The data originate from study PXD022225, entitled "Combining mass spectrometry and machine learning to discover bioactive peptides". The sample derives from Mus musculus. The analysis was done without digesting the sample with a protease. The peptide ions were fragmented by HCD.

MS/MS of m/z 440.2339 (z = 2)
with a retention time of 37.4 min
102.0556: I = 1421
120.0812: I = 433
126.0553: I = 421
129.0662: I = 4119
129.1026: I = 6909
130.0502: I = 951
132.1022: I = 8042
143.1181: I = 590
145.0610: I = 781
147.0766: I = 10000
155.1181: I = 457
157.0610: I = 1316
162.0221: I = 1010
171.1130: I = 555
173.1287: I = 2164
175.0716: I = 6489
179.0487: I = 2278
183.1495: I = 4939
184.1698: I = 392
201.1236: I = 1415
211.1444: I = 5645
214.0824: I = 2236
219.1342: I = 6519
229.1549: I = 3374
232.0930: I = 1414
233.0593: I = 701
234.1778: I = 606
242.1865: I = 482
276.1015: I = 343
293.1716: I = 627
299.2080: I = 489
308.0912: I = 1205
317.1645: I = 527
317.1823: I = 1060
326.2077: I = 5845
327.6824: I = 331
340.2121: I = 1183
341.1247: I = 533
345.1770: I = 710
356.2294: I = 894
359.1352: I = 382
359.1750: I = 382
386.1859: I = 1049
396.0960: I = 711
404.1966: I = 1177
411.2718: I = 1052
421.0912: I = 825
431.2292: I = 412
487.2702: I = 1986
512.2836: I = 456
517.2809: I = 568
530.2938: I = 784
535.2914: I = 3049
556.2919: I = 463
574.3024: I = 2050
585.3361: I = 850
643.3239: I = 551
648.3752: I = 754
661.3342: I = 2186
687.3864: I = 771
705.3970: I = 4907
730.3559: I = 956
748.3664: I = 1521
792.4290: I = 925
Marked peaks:
132.1022 y1 +L
219.1342 y2 +S
535.2914 y5 +KGM
648.3752 y6 +L
705.3970 y7 +G
792.4290 y8 +S
175.0716 b2 +SS
232.0930 b3 +G
345.1770 b4 +L
530.2938 b6 +KG
661.3342 b7 +M
748.3664 b8 +S
201.1236 y2-H2O
517.2809 y5-H2O
687.3864 y7-H2O
157.0610 b2-H2O
214.0824 b3-H2O
512.2836 b6-H2O
643.3239 b7-H2O
730.3559 b8-H2O
147.0766 a2
317.1823 a4
431.2292 precursor-H2O++
143.1181 GL-CO internal
145.0610 SG internal
171.1130 GL internal
242.1865 LK internal
276.1015 GMS internal
299.2080 GLK internal
317.1645 KGM internal
356.2294 GLKG internal
404.1966 KGMS internal
Sequence: SSGLKGMSL
Conf.: near certain
Also possible: none close
Elemental formula: C36H66N10O13S; Calculated mass: 878.4532 Da; Matched intensity: 53%; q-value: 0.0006; Protein match: ATP synthase F(1) complex subunit alpha, mitochondrial (Atp5f1a, Q03265); Residues: 99-107; Organism: Mus musculus